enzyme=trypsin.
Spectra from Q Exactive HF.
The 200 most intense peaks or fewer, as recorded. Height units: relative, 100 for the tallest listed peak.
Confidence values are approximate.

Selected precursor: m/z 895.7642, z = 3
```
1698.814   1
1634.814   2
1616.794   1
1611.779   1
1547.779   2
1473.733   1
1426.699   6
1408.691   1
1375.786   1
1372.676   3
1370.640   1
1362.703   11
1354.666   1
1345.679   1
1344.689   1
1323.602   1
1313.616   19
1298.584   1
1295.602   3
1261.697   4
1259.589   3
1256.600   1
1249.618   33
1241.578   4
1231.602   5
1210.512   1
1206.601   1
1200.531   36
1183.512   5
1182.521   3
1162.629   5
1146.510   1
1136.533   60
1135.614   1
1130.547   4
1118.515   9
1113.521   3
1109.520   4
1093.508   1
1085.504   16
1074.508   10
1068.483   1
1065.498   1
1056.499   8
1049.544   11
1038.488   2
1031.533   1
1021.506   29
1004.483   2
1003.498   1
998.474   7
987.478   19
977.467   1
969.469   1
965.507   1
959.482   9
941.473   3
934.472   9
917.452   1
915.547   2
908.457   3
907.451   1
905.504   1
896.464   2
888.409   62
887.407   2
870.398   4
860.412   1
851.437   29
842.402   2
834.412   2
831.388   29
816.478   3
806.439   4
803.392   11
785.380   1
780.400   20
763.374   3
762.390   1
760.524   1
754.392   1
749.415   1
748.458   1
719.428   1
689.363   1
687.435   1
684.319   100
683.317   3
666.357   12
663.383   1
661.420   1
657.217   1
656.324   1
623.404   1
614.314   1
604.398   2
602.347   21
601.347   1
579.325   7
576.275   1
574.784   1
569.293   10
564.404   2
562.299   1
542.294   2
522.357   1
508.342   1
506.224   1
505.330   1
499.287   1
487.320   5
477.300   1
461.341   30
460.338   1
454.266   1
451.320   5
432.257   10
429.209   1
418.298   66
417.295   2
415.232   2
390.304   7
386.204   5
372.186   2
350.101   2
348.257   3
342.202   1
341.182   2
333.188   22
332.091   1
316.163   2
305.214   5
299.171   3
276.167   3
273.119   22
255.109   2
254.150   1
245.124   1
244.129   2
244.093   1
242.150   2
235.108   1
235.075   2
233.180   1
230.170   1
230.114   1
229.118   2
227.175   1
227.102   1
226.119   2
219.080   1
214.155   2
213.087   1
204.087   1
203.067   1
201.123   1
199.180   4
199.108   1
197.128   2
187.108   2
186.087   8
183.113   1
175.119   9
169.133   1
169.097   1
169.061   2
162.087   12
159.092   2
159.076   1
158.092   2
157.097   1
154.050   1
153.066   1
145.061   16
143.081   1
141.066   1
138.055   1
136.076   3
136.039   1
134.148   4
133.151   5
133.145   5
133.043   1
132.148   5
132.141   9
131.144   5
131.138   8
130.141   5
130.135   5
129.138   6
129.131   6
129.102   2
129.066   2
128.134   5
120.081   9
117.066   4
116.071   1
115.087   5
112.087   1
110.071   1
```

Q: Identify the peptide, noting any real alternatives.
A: (tmtpro)-LC(triox)DFGVSGQLIDSM(ox)ANSFVGTR - 0.90

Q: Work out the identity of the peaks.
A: y1 (175.119), y2 (276.167), y3 (333.188), y4 (432.257), y5 (579.325), y6 (666.357), y7 (780.400), y8 (851.437), y9 (998.474), y10 (1085.504), y11 (1200.531), y12 (1313.616), y13 (1426.699), y15 (1611.779), y16 (1698.814), b1 (418.298), b2 (569.293), b3 (684.319), b4 (831.388), b5 (888.409), b6 (987.478), b7 (1074.508), b9 (1259.589), b10 (1372.676), y1-17 (158.092), y3-17 (316.163), y4-17 (415.232), y5-17 (562.299), y7-18 (762.390), y7-17 (763.374), y8-17 (834.412), y9-64 (934.472), y10-64 (1021.506), y10-17 (1068.483), y11-64 (1136.533), y11-18 (1182.521), y11-17 (1183.512), y12-64 (1249.618), y12-18 (1295.602), y13-64 (1362.703), y13-18 (1408.691), y15-64 (1547.779), y16-64 (1634.814), b5-18 (870.398), b6-18 (969.469), b7-18 (1056.499), b8-18 (1113.521), b9-18 (1241.578), b10-18 (1354.666), a1 (390.304), a3 (656.324), a4 (803.392), a5 (860.412), a6 (959.482), a9 (1231.602), internal SG-28 (117.066), internal GV-28 (129.102), internal GT-18 (141.066), internal SG (145.061), internal GV (157.097), internal GT (159.076), internal VS-18 (169.097), internal GQ (186.087), internal VS (187.108), internal LI-28 (199.180), internal ID-28 (201.123), internal DS (203.067), internal QL-28 (214.155), internal M(ox)A (219.080), internal GVS-18 (226.119), internal LI (227.175), internal ID (229.118), internal SM(ox) (235.075), internal SF (235.108), internal QL (242.150), internal GVS (244.129), internal SGQ-18 (255.109), internal SGQ (273.119), internal GQL (299.171), internal DSM(ox)-18 (332.091), internal LID (342.202), internal DSM(ox) (350.101), internal VSGQ (372.186), internal SGQL (386.204), R-17 immonium (112.087), F immonium (120.081), tag ion (305.214), reporter (128.134), reporter (129.131), reporter (129.138), reporter (130.135), reporter (130.141), reporter (131.138), reporter (131.144), reporter (132.141), reporter (132.148), reporter (133.145), reporter (133.151), reporter (134.148)

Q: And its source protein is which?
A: Dual specificity mitogen-activated protein kinase kinase 1 (Map2k1, Q01986), residues 206 to 227; the same sequence is also encoded elsewhere (other genes: 1).

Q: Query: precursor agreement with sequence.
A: We calculate m/z 895.7655, so the error is -1.4 ppm.

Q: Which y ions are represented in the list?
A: y1, y2, y3, y4, y5, y6, y7, y8, y9, y10, y11, y12, y13, y15 and y16.

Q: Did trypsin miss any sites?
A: None were missed.